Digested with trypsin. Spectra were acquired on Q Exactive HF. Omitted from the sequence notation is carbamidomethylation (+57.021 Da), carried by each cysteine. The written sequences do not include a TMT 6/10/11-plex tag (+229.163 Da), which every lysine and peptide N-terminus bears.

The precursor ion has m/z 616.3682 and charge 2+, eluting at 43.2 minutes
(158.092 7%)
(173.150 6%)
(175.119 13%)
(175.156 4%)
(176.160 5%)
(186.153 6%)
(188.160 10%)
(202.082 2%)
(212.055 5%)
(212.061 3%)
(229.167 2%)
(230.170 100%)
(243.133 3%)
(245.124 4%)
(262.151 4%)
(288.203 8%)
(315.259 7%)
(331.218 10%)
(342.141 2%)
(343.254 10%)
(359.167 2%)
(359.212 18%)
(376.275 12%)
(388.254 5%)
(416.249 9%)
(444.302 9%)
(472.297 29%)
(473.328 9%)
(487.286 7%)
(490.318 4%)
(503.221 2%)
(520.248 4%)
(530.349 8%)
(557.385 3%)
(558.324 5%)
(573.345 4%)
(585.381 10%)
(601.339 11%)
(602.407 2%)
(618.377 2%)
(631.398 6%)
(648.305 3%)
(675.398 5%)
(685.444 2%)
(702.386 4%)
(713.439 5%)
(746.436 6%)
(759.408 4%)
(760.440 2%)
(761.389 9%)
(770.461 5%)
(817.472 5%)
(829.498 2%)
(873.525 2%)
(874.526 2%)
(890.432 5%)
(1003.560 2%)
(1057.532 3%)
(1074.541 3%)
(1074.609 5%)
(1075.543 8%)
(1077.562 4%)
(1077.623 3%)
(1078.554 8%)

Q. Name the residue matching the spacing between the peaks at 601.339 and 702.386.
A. Spacing 101.047 -> threonine (T), residue mass 101.048.

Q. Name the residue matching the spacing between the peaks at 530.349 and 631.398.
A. Spacing 101.049 -> threonine (T), residue mass 101.048.

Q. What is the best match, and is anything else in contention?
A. ELETGPK (confidence 0.99)

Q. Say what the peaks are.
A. cleaved tag (230.170), a1 (331.218), b1 (359.212), y1 (376.275), a2 (444.302), b2 (472.297), y2 (473.328), y3 (530.349), a3 (573.345), b3 (601.339), y4 (631.398), b4 (702.386), b5 (759.408), y5 (760.440), y6 (873.525), y6 isotope (874.526)

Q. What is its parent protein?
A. Src substrate cortactin (Cttn, Q60598), residues 73 to 79.

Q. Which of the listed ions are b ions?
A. b1, b2, b3, b4 and b5.

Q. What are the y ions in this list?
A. y1, y2, y3, y4, y5 and y6.